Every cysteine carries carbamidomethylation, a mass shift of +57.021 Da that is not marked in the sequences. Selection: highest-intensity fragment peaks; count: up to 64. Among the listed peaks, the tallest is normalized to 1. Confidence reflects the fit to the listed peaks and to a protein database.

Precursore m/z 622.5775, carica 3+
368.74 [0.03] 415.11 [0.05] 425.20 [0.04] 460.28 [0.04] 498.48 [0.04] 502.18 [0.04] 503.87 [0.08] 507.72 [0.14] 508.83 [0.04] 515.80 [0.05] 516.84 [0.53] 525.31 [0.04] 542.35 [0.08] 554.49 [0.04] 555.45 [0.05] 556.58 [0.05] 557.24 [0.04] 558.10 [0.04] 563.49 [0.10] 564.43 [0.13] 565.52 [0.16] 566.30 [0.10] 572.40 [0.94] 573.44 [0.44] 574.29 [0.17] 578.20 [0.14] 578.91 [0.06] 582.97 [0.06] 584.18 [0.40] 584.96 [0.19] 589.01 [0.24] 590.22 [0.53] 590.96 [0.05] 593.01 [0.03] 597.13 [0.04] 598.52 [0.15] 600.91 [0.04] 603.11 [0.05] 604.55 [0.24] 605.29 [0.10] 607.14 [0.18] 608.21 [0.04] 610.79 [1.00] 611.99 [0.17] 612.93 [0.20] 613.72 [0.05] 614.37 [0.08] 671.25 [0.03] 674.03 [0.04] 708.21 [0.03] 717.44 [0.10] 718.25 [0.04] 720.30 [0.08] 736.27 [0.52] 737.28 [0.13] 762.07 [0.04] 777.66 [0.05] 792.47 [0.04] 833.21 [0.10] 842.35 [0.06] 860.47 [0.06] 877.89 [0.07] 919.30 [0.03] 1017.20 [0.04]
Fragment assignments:
607.14,y5
736.27,y6
717.44,y12^2
1017.20,b9
614.37,y10-H2O^2
415.11,b4-H2O
502.18,b5-H2O
919.30,b9-H3PO4
460.28,b9-H3PO4^2
516.84,b10-H3PO4^2
590.22,parent-H3PO4^3
608.21,y5 M+1
737.28,y6 M+1
Plausible peptides:
* ESSESTNT(+79.97)TIEDEDTK	low, 50%
* ESSES(+79.97)TNTTIEDEDTK	very low, 10%
* ESSESTNTT(+79.97)IEDEDTK	very low, 10%
* ESS(+79.97)ESTNTTIEDEDTK	very low, 5%
These differ only in where the modification sits.
Measured neutral mass: 1864.711 Da

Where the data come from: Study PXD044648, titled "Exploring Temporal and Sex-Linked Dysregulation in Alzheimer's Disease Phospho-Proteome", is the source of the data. The sample originates from Mus musculus. Sample details: material: hippocampus; time: 9 months of age; extract: TiO2-enriched phosphopeptides. The proteins were cleaved with trypsin. Instrument used: LTQ Orbitrap Elite. Fragmentation used: CID. Fragment masses are of low resolution, good to about 0.5 m/z.